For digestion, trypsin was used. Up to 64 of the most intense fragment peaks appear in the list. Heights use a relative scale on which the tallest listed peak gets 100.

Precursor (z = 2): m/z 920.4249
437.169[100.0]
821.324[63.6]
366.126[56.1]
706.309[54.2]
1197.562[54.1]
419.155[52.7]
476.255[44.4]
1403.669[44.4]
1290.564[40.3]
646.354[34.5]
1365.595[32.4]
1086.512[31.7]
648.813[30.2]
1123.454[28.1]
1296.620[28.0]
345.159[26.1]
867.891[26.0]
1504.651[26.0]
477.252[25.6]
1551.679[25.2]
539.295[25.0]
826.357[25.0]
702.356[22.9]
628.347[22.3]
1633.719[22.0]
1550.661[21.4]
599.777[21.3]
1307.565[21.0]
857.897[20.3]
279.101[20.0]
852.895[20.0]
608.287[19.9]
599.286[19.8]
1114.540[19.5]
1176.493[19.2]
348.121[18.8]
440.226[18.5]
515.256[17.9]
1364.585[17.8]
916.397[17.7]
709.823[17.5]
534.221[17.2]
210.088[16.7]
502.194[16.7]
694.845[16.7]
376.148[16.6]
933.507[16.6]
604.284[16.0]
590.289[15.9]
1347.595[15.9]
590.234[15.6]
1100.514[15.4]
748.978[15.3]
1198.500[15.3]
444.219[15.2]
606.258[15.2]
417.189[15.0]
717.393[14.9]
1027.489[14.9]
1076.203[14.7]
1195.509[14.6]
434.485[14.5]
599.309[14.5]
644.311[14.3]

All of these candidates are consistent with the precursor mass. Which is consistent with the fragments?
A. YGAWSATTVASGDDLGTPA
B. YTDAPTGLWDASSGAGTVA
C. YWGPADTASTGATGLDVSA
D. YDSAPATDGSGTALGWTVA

YDSAPATDGSGTALGWTVA, listed as D. Matched b and y fragment ions: 0 for A, 3 for B, 0 for C and 14 for D.

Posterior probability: 0.99
Explained peaks:
279.101 → b2
348.121 → b3-H2O
366.126 → b3
419.155 → b4-H2O
437.169 → b4
476.255 → y4
515.256 → y5-H2O
534.221 → b5
628.347 → y6-H2O
646.354 → y6
706.309 → b7
717.393 → y7
821.324 → b8
1123.454 → b12
1176.493 → b13-H2O
1307.565 → b14
1364.585 → b15
1403.669 → y15
1550.661 → b16
1633.719 → b17-H2O